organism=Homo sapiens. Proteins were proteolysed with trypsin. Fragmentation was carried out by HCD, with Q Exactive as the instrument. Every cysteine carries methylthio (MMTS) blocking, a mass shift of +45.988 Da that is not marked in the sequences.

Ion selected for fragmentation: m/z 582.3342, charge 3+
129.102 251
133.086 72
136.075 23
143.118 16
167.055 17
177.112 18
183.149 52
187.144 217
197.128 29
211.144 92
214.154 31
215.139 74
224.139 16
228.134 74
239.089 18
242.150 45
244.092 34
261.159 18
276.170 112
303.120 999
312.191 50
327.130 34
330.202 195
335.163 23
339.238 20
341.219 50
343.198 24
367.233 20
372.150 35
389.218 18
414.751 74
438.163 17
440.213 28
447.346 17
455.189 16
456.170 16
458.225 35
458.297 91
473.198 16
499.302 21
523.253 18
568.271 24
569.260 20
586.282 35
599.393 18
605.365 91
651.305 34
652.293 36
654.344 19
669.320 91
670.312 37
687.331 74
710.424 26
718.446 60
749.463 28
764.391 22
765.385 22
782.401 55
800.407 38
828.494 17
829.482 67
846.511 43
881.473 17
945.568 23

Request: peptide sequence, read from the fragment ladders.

With m/z 582.3342 and charge 3+, the precursor has a neutral mass of 1743.981 Da.

y series (read from the C-terminus; start 19.018, water plus a proton):
y? 330.202: +311.184 = a gap that this step does not resolve
y? 458.297: +128.095 = K
y? 605.365: +147.068 = F
y? 718.446: +113.081 = L/I
y? 846.511: +128.065 = Q
y? 945.568: +99.057 = V
Difference between MH+ and the last y ion: 799.42 = a gap that this step does not resolve

Reading from the N-terminal end, the b series starts at a proton (1.007):
b2 215.139: +214.132 = a gap that could be L/I + T
b3 343.198: +128.059 = Q
b4 458.225: +115.027 = D
b5 586.282: +128.057 = Q
b6 687.331: +101.049 = T
b7 800.407: +113.076 = L/I

These singly charged ions give only part of the sequence: {214.132}QDQTLVQLFK{311.184}. L = Leu or Ile.

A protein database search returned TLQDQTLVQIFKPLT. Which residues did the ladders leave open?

214.132: TL, 214.132 by calculation
311.184: PLT, 311.185 by calculation
The peptide's calculated mass is 1743.977 Da.

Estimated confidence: very high, 99%
Assignments: 330.202 -> y_3 +PLT; 458.297 -> y_4 +K; 605.365 -> y_5 +F; 718.446 -> y_6 +I; 846.511 -> y_7 +Q; 945.568 -> y_8 +V; 215.139 -> b_2 +TL; 343.198 -> b_3 +Q; 458.225 -> b_4 +D; 586.282 -> b_5 +Q; 687.331 -> b_6 +T; 800.407 -> b_7 +L; 312.191 -> y_3-H2O; 828.494 -> y_7-H2O; 829.482 -> y_7-NH3; 414.751 -> y_7-H2O++; 197.128 -> b_2-H2O; 440.213 -> b_4-H2O; 568.271 -> b_5-H2O; 569.260 -> b_5-NH3; 669.320 -> b_6-H2O; 782.401 -> b_7-H2O; 881.473 -> b_8-H2O; 187.144 -> a_2; 339.238 -> internal KPL; 341.219 -> internal LVQ; 372.150 -> internal QDQ; 389.218 -> internal QIF; 473.198 -> internal QDQT